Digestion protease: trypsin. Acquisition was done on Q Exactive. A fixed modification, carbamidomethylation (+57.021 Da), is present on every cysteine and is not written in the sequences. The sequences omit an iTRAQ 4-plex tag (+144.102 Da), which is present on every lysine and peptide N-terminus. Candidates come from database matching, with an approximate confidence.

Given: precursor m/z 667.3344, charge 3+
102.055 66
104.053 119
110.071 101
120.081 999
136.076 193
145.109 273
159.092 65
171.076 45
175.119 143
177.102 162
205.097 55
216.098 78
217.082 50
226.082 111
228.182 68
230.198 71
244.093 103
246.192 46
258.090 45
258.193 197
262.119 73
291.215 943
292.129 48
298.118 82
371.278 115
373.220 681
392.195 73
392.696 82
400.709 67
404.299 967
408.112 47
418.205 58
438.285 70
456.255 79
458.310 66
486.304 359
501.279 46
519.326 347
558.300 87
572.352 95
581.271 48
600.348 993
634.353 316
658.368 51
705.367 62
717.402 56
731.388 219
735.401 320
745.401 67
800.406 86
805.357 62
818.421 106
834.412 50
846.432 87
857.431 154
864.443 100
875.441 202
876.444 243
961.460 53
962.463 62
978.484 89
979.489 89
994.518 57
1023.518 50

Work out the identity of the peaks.
- 291.22: y1 +K
- 404.30: y2 +L
- 519.33: y3 +D
- 634.35: y4 +D
- 735.40: y5 +T
- 864.44: y6 +E
- 978.48: y7 +N
- 258.19: b1 +I
- 373.22: b2 +D
- 486.30: b3 +I
- 600.35: b4 +N
- 731.39: b5 +M
- 818.42: b6 +S
- 875.44: b7 +G
- 846.43: y6-H2O
- 961.46: y7-NH3
- 800.41: b6-H2O
- 857.43: b7-H2O
- 230.20: a1
- 458.31: a3
- 572.35: a4
- 177.10: int GF-CO
- 205.10: int GF
- 216.10: int NE-CO
- 217.08: int TD
- 226.08: int NE-H2O
- 244.09: int NE
- 262.12: int FN
- 292.13: int SGF
- 102.06: Imm-E
- 104.05: Imm-M
- 120.08: Imm-F
- 145.11: intact tag
- 962.46: y7-NH3 13C
- 979.49: y7 13C

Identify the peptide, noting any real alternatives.
IDINMSGFNETDDLK, confident

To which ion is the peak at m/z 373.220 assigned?
m/z 373.220 is b2: the first 2 residues (ID), charge 1+.

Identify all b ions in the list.
b1, b2, b3, b4, b5, b6 and b7.

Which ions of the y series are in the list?
y1, y2, y3, y4, y5, y6 and y7.